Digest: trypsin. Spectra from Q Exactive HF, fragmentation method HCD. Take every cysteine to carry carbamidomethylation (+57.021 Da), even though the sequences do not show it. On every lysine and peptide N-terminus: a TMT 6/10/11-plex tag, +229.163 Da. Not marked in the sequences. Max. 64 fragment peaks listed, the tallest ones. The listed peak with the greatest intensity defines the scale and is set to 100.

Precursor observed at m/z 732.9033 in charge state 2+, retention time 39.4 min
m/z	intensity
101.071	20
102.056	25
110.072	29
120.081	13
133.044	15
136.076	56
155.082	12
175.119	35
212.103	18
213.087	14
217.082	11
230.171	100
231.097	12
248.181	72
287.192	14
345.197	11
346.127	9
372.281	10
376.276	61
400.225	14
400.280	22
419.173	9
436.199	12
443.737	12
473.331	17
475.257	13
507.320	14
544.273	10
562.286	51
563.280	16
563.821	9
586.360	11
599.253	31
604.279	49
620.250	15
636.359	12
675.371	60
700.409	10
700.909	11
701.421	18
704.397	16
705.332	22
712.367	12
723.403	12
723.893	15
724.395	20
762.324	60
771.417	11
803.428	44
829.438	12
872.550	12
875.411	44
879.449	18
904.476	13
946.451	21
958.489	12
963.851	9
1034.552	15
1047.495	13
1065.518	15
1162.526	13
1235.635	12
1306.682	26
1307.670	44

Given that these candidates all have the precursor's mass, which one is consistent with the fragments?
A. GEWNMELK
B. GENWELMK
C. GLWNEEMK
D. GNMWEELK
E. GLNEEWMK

C, sequence GLWNEEMK.

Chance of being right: 0.99
Ion assignments: 376.276 [y1], 507.320 [y2], 636.359 [y3], 879.449 [y5], 1065.518 [y6], 287.192 [b1], 400.280 [b2], 586.360 [b3], 700.409 [b4], 829.438 [b5], 958.489 [b6], 1047.495 [y6-H2O], 372.281 [a2], 723.893 [prec-H2O++], 724.395 [prec-NH3++], 102.056 [imm(E)], 230.171 [whole tag]
Another precursor seems to contribute: MNSLQTEDTAIYYCTR/3 at m/z 732.35, with 175.119 [y1], 436.199 [y3], 475.257 [b2], 562.286 [b3], 675.371 [b4], 762.324 [y5], 803.428 [b5], 875.411 [y6], 904.476 [b6], 946.451 [y7], 1162.526 [y9]